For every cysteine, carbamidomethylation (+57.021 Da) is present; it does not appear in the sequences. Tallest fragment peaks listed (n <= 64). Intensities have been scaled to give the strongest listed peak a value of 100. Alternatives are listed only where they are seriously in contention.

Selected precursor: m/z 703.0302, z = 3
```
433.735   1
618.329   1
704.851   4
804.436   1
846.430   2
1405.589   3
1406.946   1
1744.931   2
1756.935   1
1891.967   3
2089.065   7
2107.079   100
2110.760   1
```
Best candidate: NTFHK(hib)DVVVDLVCYRR (less likely, 35%)
What each peak is:
| m/z | ion |
|---|---|
| 433.735 | y6++ |
| 804.436 | y12++ |
| 1744.931 | y13+ |
| 1891.967 | y14+ |
| 2107.079 | parent+ |

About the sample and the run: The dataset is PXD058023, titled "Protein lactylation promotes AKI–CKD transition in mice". organism=Mus musculus. Sample details: material: kidney. The digestion used trypsin. Mass spectrometer used: timsTOF Pro. Fragment m/z values are singly charged equivalents where a charge could be assigned, and as recorded otherwise.